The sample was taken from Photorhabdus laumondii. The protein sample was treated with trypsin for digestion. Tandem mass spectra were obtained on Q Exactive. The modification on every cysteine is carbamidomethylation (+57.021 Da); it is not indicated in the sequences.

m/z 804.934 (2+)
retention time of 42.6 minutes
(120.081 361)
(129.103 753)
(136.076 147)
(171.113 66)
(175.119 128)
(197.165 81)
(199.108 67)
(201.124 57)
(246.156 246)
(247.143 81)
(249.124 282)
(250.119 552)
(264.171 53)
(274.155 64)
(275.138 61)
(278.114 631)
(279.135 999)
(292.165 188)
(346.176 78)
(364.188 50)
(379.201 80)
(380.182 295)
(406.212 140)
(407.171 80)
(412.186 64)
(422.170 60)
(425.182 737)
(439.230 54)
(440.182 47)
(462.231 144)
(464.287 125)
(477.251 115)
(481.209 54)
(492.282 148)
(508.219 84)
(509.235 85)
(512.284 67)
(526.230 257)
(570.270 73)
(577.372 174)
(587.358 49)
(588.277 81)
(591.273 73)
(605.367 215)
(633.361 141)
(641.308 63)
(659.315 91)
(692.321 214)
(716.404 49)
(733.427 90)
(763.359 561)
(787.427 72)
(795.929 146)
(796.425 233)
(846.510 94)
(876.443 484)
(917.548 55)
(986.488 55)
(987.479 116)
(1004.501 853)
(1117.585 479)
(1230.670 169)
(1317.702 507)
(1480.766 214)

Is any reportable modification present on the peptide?
No, none.

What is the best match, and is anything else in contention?
1. KYSLIQLATESEAR | confident

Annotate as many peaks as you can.
1004.501 (y9) | 763.359 (y7) | 1317.702 (y12) | 876.443 (y8) | 1117.585 (y10) | 246.156 (y2) | 796.425 (p-NH3++) | 605.367 (b5) | 1480.766 (y13) | 692.321 (y6) | 292.165 (b2) | 577.372 (a5) | 1230.670 (y11) | 492.282 (b4) | 136.076 (Imm-Y) | 795.929 (p-H2O++) | 462.231 (y4) | 175.119 (y1) | 464.287 (a4) | 987.479 (y9-NH3) | 846.510 (b7) | 733.427 (b6) | 379.201 (b3) | 346.176 (int YSL-H2O) | 591.273 (y5) | 274.155 (b2-H2O) | 275.138 (b2-NH3) | 201.124 (int SL) | 986.488 (y9-H2O) | 917.548 (b8) | 264.171 (a2) | 364.188 (int YSL) | 716.404 (b6-NH3) | 587.358 (b5-H2O)

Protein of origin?
Periplasmic chaperone PpiD (ppiD, A0A6L9JNT7), residues 272 to 285.

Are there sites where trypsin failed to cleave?
1 missed: after K1.

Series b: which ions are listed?
b2, b3, b4, b5, b6, b7 and b8.

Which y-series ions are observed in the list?
y1, y2, y4, y5, y6, y7, y8, y9, y10, y11, y12 and y13.